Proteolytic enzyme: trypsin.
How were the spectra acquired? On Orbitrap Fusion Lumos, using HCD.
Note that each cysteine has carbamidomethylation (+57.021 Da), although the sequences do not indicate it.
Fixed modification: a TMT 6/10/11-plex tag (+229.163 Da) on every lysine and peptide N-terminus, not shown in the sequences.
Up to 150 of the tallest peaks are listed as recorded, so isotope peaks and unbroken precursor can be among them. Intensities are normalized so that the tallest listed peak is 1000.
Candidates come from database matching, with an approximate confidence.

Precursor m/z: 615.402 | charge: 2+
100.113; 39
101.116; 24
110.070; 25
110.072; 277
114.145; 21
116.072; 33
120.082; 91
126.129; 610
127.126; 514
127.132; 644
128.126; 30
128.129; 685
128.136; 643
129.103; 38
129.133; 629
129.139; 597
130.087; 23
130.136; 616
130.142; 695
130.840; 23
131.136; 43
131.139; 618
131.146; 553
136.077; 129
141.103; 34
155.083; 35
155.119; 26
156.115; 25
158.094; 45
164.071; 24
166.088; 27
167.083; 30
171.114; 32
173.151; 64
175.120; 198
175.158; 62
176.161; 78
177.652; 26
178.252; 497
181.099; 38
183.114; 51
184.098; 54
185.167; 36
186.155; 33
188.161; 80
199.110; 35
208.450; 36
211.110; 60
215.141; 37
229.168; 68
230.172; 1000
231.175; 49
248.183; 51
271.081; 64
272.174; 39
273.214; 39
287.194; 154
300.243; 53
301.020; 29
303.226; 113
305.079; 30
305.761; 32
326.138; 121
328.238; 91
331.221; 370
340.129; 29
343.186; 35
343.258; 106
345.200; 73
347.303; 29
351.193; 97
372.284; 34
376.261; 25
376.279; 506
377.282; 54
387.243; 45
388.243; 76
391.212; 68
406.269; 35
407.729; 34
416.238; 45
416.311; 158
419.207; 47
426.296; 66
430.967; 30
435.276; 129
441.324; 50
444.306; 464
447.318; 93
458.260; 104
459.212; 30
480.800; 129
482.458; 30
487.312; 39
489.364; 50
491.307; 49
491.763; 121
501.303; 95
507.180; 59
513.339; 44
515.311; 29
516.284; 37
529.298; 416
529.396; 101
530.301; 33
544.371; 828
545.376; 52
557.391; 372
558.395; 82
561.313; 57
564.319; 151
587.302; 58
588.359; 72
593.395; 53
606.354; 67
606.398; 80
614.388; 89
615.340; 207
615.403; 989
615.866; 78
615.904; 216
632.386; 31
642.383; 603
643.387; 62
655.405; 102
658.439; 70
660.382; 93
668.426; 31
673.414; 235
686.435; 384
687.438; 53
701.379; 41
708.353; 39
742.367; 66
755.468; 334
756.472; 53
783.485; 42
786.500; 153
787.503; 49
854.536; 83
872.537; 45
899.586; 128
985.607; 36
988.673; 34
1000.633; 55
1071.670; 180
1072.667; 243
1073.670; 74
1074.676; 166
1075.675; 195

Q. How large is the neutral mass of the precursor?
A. A neutral mass of 1228.789 Da follows from (m/z − 1.00728) × 2.

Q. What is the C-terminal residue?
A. That is lysine (K).

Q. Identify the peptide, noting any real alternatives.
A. TLIEPAK
Match probability: 99%
Other candidates: none in contention

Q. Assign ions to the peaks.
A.
- y1, 376.279
- y2, 447.318
- y3, 544.371
- y4, 673.414
- y5, 786.500
- y6, 899.586
- b1, 331.221
- b2, 444.306
- b3, 557.391
- b4, 686.435
- b5, 783.485
- y4-H2O, 655.405
- b2-H2O, 426.296
- b4-H2O, 668.426
- a1, 303.226
- a2, 416.311
- a3, 529.396
- a4, 658.439
- parent-H2O++, 606.398
- parent++, 615.403
- whole tag, 230.172
- reporter ion, 126.129
- reporter ion, 127.126
- reporter ion, 127.132
- reporter ion, 128.126
- reporter ion, 128.129
- reporter ion, 128.136
- reporter ion, 129.133
- reporter ion, 129.139
- reporter ion, 130.136
- reporter ion, 130.142
- reporter ion, 131.136
- reporter ion, 131.139
- reporter ion, 131.146
- whole tag 13C, 231.175
- y1 13C, 377.282
- y3 13C, 545.376
- b3 13C, 558.395
- parent++ 13C, 615.904
- b4 13C, 687.438
- y5 13C, 787.503

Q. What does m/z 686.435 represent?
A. m/z 686.435 = b4; the first 4 residues (TLIE), charge 1+.

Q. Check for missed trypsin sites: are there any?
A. Zero.

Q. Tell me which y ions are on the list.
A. y1, y2, y3, y4, y5 and y6.

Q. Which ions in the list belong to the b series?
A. b1, b2, b3, b4 and b5.